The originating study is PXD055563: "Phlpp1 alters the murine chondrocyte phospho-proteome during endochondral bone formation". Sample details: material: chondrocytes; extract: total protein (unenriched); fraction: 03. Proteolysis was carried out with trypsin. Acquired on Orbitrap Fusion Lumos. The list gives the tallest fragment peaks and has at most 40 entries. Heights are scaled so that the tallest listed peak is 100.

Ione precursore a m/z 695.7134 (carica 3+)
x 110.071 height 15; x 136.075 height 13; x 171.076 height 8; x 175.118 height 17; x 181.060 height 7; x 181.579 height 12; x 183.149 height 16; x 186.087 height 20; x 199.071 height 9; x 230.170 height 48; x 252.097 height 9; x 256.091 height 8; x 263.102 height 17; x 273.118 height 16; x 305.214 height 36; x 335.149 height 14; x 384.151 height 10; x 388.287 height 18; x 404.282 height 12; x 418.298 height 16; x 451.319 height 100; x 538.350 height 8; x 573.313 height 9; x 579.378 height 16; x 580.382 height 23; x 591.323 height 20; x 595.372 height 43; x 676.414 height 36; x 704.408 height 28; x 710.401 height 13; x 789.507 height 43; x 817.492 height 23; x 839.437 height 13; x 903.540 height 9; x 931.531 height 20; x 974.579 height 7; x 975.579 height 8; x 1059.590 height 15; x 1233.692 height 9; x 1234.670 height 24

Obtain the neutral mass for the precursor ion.
2084.118 Da, found by subtracting 1.00728 from the m/z and multiplying the difference by 3.

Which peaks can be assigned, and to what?
y1 451.319; y2 538.350; y3 595.372; y4 710.401; b5 591.323; b6 704.408; b7 817.492; b8 931.531; b10 1059.590; b5-H2O 573.313; a6 676.414; a8 903.540; int. GTN 273.118; imm Y 136.075; cleaved tag 305.214

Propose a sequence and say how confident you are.
RVYATILNAGTNTDGSK(+304.21), probability 0.99